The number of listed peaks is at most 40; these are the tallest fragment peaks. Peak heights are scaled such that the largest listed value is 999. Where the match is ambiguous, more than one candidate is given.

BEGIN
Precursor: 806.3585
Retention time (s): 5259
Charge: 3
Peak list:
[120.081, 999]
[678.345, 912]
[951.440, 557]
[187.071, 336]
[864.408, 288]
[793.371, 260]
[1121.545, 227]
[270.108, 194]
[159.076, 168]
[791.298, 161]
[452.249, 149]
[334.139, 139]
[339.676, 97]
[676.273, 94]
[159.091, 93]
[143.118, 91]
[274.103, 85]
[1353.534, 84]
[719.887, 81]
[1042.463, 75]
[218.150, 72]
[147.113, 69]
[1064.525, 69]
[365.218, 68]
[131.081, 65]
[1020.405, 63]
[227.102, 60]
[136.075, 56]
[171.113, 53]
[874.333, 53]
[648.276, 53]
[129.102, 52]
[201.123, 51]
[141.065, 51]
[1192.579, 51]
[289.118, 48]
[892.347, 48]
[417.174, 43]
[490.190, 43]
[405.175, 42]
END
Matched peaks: 120.08 is immonium F, 129.10 is y1-H2O, 136.08 is immonium Y, 143.12 is int GL-CO, 147.11 is y1, 159.08 is a2, 159.09 is immonium W, 171.11 is int GL, 187.07 is b2, 201.12 is y2-NH3, 218.15 is y2, 227.10 is int PE, 270.11 is int PGD, 274.10 is int SAD, 334.14 is b3, 339.68 is y6²⁺, 365.22 is y3, 417.17 is int FPGD, 452.25 is y4, 490.19 is int PGDYG, 676.27 is int PGDYGW, 678.35 is y6, 793.37 is y7, 864.41 is y8, 951.44 is y9, 1042.46 is y20²⁺, 1064.53 is y10, 1121.55 is y11, 1192.58 is y12, 1353.53 is b13
Likeliest peptide: GEFPGDYGWDTAGLSADPESFAK
Posterior probability: 0.99
Error: +1.7 ppm
Intensity explained: 89%
Measured neutral mass: 2416.054 Da
Order not shown by the fragments: G1-E2, P4-T11, P18-E19

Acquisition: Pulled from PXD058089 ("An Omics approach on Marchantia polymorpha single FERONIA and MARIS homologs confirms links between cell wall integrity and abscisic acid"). Sample from Marchantia polymorpha. Sample details: run type: fraction series; material: thallus with rhizoids; pooled conditions: Tak-1, Tak-2, Mpfer-1, Mpmri-1; extract: strong cation exchange fractionation; fraction: SCX fraction 5. Proteins were cut into peptides with trypsin. Setup: Q Exactive Plus, HCD.